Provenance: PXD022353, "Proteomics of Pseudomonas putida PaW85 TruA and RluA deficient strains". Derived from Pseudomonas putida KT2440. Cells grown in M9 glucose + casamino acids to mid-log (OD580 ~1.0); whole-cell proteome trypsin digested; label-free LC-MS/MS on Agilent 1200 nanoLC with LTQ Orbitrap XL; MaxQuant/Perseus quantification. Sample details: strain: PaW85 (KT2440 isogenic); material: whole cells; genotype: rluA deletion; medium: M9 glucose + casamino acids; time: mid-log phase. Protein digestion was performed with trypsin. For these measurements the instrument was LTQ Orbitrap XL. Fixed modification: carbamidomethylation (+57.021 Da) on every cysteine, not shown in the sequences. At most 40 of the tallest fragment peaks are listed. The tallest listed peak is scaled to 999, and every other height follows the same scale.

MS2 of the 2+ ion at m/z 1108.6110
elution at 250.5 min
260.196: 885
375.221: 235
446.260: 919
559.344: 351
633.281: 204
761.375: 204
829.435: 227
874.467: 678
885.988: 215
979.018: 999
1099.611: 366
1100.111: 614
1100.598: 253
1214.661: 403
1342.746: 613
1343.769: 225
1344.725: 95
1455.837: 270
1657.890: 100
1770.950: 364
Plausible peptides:
1) IGFEADKLKENVEALIADLK 0.90
Mods: none | Formula: C100H166N24O32 | Mass error: -1.2 ppm | Cleavages seen: 9 of 19 | Protein's organism: Pseudomonas putida | Residues whose order the peaks leave open: I1-D6, E10-V12, E13-L15, L19-K20
Peak assignments:
| m/z | ion |
|---|---|
| 260.196 | y2 |
| 375.221 | y3 |
| 446.260 | y4 |
| 559.344 | y5 |
| 633.281 | b6 |
| 761.375 | b7 |
| 829.435 | b15²⁺ |
| 874.467 | b8 |
| 885.988 | b16²⁺ |
| 979.018 | b18²⁺ |
| 1099.611 | parent-H2O²⁺ |
| 1100.111 | parent-NH3²⁺ |
| 1214.661 | y11 |
| 1342.746 | y12 |
| 1344.725 | b12 |
| 1455.837 | y13 |
| 1657.890 | b15 |
| 1770.950 | b16 |